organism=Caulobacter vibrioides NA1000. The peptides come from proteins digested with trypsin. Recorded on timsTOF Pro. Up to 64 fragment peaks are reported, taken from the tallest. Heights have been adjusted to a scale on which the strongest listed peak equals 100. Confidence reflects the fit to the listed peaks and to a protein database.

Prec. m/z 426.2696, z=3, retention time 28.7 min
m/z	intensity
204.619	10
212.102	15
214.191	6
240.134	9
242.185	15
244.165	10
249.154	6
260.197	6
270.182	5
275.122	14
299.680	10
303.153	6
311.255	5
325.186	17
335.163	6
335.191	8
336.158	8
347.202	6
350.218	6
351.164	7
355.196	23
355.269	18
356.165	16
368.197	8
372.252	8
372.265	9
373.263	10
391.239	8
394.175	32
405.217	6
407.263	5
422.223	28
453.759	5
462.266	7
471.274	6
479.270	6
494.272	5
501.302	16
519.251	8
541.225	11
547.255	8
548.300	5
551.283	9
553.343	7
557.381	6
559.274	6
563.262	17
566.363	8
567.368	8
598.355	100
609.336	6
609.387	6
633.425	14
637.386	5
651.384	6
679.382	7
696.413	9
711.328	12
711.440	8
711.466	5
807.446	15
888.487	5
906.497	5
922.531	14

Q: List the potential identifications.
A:
  IKIPNLPEKPK (0.99)

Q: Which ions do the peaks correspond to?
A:
ion	m/z
a2	214.191
b2	242.185
y2	244.165
y5^2	299.680
internal-IPN	325.186
internal-PEK	355.196
b3	355.269
y3	372.265
y4	501.302
internal-PNLPE	551.283
b5	566.363
y5	598.355
y6	711.440
y8	922.531

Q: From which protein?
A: NADH-quinone oxidoreductase chain E (nuoE, A0A0H3C808), residues 209 to 219.